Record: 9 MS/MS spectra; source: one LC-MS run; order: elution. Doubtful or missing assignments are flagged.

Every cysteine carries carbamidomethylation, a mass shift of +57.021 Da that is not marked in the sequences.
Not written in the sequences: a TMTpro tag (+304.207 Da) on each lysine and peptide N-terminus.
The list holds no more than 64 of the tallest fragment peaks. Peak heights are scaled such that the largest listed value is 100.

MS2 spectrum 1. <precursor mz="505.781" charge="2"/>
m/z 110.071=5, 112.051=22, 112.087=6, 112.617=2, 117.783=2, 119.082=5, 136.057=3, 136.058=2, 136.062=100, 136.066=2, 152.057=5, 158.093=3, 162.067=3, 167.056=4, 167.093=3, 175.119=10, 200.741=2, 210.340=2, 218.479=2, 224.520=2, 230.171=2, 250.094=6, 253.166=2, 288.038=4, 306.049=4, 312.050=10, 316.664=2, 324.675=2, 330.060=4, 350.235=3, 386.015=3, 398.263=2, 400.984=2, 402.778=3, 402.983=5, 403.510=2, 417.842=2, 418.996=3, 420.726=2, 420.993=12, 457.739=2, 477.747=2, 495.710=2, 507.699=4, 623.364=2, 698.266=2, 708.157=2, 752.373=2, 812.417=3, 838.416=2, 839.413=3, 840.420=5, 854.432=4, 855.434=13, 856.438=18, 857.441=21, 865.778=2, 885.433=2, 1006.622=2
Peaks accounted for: none
Leading candidate: unidentified
Measured neutral mass: 1009.547 Da

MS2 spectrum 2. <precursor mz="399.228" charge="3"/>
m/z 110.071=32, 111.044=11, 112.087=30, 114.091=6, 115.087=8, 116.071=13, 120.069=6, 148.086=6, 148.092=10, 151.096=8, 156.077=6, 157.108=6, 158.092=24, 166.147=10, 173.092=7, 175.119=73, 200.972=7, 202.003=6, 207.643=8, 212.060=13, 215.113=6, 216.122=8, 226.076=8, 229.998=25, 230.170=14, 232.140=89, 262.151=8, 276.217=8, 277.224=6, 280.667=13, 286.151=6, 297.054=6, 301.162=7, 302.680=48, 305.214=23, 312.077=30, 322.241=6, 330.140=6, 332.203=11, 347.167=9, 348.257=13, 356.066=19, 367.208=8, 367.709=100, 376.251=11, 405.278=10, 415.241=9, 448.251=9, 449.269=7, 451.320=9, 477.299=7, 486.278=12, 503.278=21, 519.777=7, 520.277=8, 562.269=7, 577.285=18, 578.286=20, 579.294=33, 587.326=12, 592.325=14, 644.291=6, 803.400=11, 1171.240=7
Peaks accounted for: y1 175.119, y5^2 302.680, b1 376.251, b2 477.299, b3 592.325, y1-18 157.108, y1-17 158.092, y3-17 415.241, y4-17 486.278, y5-17 587.326, y7-17 803.400, a1 348.257, imm. R-17 112.087, whole tag 305.214
Leading candidate: ATDTATRR (prob. 65%)
Measured neutral mass: 1194.662 Da

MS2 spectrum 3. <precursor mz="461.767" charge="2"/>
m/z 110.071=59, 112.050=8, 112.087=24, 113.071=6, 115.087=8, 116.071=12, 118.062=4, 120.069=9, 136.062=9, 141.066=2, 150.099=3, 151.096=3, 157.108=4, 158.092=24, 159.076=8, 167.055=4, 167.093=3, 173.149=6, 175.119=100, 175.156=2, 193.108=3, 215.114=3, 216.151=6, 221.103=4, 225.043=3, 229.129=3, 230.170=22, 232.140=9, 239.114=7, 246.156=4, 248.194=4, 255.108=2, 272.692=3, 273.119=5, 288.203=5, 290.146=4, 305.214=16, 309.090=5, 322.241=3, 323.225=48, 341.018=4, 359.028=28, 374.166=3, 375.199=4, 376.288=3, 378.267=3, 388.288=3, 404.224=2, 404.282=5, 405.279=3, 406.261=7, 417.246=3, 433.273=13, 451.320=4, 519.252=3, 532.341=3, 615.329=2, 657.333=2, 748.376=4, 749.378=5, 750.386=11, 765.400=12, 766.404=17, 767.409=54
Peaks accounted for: none
Leading candidate: unknown
Measured neutral mass: 921.519 Da

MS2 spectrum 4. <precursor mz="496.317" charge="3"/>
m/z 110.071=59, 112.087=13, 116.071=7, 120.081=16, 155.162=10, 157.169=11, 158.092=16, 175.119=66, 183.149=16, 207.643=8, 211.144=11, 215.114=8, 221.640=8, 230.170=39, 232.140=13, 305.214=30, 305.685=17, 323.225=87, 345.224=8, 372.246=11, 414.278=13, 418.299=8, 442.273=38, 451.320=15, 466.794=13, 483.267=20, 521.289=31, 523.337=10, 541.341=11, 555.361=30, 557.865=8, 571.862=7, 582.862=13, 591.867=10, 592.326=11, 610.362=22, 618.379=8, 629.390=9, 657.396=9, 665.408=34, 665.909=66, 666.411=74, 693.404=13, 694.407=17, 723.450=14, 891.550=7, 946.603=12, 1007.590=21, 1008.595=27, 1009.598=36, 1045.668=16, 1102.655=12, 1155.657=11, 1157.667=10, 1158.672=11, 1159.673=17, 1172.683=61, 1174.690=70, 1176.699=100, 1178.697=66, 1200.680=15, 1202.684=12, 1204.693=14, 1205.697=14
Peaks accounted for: none
Leading candidate: no confident match
Measured neutral mass: 1485.929 Da

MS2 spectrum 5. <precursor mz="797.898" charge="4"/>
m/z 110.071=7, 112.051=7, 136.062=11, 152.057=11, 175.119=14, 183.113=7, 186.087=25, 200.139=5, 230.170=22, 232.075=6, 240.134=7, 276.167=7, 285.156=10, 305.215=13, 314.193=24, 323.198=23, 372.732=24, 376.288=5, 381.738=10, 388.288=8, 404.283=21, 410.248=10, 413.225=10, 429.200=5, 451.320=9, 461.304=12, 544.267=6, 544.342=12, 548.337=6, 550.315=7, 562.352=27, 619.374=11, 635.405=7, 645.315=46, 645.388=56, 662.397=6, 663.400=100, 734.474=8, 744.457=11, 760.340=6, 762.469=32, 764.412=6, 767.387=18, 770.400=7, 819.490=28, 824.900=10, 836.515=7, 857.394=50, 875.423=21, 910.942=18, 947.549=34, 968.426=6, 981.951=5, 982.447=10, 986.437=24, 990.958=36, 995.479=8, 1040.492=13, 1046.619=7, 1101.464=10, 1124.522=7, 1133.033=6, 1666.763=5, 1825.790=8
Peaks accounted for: none
Leading candidate: unidentified
Measured neutral mass: 3187.563 Da

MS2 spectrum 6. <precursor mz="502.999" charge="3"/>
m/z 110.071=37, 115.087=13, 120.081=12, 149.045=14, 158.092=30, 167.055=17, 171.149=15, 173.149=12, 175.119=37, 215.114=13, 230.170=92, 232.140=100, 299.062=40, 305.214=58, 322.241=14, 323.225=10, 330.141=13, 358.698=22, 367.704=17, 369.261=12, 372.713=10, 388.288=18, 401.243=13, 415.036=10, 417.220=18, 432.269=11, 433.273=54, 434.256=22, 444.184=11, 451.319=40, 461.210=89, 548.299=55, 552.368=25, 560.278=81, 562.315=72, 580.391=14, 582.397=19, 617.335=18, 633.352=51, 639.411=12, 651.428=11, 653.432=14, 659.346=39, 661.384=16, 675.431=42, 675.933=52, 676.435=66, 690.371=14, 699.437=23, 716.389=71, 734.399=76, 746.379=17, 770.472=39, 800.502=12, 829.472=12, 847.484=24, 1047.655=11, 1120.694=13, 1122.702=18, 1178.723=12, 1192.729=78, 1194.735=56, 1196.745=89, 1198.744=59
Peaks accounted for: none
Leading candidate: none found
Measured neutral mass: 1505.975 Da
Some peaks fit a peptide that may have been co-isolated: QEATLVVGGDGR (3+), giving y1 175.119, y2 232.140, y5 461.210, y6 560.278, b2 562.315, b3 633.352, y7 659.346, b4 734.399, b5 847.484

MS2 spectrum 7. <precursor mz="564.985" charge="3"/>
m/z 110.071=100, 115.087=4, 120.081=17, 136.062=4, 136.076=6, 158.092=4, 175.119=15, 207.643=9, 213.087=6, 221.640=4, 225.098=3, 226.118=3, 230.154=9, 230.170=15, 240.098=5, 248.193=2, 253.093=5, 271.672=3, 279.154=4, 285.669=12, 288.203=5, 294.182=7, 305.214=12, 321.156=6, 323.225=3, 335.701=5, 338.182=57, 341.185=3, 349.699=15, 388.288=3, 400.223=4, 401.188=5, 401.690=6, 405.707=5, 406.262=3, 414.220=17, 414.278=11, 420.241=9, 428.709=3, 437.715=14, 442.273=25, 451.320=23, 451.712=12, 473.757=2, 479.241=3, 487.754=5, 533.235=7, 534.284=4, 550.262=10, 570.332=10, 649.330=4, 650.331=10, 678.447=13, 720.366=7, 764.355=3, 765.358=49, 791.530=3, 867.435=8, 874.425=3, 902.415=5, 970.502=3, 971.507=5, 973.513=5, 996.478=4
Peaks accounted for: none
Leading candidate: none found
Measured neutral mass: 1691.933 Da
Some peaks fit a peptide that may have been co-isolated: HQQEFAVPDYR (3+), giving y1 175.119, y2 338.182, y4 550.262, b2 570.332, y5 649.330, y6 720.366, y7 867.435, y8 996.478

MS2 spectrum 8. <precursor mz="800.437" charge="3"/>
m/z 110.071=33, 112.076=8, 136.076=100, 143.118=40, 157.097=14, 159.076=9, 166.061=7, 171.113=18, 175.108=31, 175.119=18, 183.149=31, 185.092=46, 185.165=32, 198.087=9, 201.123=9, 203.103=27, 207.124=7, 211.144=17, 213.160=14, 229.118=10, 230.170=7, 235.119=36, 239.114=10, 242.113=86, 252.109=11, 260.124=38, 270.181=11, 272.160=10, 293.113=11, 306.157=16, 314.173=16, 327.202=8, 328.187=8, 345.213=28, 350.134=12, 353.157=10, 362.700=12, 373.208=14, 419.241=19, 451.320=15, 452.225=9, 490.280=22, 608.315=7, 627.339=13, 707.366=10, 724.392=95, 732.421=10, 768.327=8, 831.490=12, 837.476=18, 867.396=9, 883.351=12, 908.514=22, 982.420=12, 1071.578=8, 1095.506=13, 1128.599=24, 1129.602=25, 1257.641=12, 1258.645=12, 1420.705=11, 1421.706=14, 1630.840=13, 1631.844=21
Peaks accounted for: y1 451.320, b4 732.421, b5 831.490, b12-18 1631.844
Leading candidate: NVDVVLEDTCTVGEIK (prob. 35%)
Measured neutral mass: 2398.289 Da

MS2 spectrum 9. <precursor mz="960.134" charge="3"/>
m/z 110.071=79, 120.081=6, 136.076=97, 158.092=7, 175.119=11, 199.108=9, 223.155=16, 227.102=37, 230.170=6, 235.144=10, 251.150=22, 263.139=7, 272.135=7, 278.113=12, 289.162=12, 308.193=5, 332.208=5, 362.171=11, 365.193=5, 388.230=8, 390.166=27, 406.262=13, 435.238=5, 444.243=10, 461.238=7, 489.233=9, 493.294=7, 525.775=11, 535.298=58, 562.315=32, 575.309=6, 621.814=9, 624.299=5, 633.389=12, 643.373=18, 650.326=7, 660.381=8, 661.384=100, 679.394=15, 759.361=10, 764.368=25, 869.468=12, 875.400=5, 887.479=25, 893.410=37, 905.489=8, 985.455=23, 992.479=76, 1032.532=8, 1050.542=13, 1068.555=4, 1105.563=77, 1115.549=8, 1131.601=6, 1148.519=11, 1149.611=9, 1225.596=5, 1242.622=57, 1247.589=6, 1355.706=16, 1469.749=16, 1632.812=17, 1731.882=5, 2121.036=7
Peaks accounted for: none
Leading candidate: none found
Measured neutral mass: 2877.380 Da

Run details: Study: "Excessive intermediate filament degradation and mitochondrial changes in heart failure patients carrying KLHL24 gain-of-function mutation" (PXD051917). Species of origin: Homo sapiens. The peptides come from proteins digested with trypsin. Spectra were acquired by HCD fragmentation; the instrument was Orbitrap Exploris 480.